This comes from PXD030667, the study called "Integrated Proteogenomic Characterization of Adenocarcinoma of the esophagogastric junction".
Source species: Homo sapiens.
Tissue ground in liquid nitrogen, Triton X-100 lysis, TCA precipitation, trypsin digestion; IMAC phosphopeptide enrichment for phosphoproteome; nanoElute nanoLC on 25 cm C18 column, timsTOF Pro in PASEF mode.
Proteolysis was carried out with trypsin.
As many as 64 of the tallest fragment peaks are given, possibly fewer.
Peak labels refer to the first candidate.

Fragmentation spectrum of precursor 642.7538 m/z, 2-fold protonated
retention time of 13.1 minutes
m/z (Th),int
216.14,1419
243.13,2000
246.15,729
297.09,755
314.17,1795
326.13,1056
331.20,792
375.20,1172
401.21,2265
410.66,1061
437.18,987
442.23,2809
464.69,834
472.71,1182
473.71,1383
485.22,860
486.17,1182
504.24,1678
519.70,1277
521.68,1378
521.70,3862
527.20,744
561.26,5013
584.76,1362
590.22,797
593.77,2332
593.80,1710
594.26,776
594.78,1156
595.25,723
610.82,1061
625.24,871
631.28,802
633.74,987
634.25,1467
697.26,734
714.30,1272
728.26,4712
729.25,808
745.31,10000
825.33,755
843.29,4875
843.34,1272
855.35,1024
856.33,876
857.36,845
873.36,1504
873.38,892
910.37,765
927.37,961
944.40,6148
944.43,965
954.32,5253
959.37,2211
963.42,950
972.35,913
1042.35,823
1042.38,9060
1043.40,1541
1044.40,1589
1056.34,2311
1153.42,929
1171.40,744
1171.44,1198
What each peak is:
mz,ion
246.15,y2 +AR
375.20,y3 +E
504.24,y4 +E
561.26,y5 +G
728.26,y6 +S[Phospho]
843.29,y7 +D
486.17,y8++ +Q
1042.38,y9 +A
521.70,y9++
1171.44,y10 +E
243.13,b2 +LE
314.17,b3 +A
442.23,b4 +Q
745.31,y7-H3PO4
873.36,y8-H3PO4
954.32,y8-NH3
437.18,y8-H3PO4++
944.40,y9-H3PO4
472.71,y9-H3PO4++
1153.42,y10-H2O
593.77,precursor-H3PO4++
633.74,precursor-H2O++
634.25,precursor-NH3++
Suggested sequence: LEAQDS[Phospho]GEEAR (almost certain)
Molecular formula: C47H78N15O25P
Monoisotopic mass: 1283.5031 Da
Precursor mass error: -7.8 ppm
Matched intensity: 61%
Backbone bonds with an ion: 9 of 10